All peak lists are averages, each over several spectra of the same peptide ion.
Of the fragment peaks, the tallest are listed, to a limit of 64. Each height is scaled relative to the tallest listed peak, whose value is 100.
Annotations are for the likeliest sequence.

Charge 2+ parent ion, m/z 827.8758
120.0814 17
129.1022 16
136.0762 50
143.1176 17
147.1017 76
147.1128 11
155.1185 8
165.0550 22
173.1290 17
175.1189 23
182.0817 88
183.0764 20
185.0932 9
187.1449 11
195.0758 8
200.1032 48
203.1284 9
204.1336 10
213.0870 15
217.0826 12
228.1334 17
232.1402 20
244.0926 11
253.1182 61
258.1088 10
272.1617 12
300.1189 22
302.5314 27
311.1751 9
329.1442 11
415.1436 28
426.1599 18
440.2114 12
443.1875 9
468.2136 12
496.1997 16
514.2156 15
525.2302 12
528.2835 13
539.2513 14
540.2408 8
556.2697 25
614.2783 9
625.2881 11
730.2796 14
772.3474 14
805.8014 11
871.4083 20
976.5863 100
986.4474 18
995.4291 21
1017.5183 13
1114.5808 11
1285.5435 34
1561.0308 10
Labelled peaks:
m/z 136.0762: Imm-Y
m/z 182.0817: y1
m/z 183.0764: b2-17
m/z 200.1032: b2
m/z 228.1334: int GGI
m/z 244.0926: int EGG
m/z 253.1182: y2
m/z 272.1617: int TVA
m/z 329.1442: b3
m/z 426.1599: b5-17
m/z 443.1875: b5
m/z 528.2835: a6
m/z 539.2513: b6-17
m/z 556.2697: b6
m/z 625.2881: b7-18
m/z 772.3474: b8
m/z 871.4083: b9
m/z 986.4474: b10
m/z 1285.5435: b13-18
Candidate sequences:
- AQEGGISEVDSETVAY - very strong
Modifications: none
Molecular formula: C69H107N17O30
Matched intensity: 43%
Bonds covered: 9 of 15
Stretches of unproven order: A1-Q2, S7-E8, S11-V14

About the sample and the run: organism=Escherichia coli. Fragmentation was carried out by HCD.